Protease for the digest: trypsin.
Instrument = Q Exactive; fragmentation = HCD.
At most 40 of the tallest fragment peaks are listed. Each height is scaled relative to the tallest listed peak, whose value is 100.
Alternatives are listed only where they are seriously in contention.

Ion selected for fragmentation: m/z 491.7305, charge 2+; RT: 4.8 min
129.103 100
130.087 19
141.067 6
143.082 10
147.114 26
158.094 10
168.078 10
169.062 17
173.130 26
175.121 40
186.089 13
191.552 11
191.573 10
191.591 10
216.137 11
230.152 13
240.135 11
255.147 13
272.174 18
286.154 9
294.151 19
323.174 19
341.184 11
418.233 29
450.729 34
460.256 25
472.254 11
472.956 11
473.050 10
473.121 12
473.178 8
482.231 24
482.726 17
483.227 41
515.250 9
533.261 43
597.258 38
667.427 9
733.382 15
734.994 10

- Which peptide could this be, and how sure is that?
  QGSLDSTM[Oxidation]K
Confidence: 0.90
Alternative assignments: none

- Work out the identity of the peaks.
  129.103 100 y1-H2O+
130.087 19 y1-NH3+
141.067 6 none
143.082 10 none
147.114 26 y1+
158.094 10 a2+
168.078 10 b2-H2O+
169.062 17 b2-NH3+
173.130 26 none
175.121 40 none
186.089 13 b2+
191.552 11 none
191.573 10 none
191.591 10 none
216.137 11 none
230.152 13 y2-CH4SO+
240.135 11 none
255.147 13 none
272.174 18 none
286.154 9 none
294.151 19 y2+
323.174 19 none
341.184 11 none
418.233 29 y4-CH4SO+
450.729 34 none
460.256 25 none
472.254 11 none
472.956 11 none
473.050 10 none
473.121 12 none
473.178 8 none
482.231 24 y4+
482.726 17 p-H2O++
483.227 41 b5-H2O+
515.250 9 none
533.261 43 y5-CH4SO+
597.258 38 y5+
667.427 9 none
733.382 15 y7-CH4SO+
734.994 10 none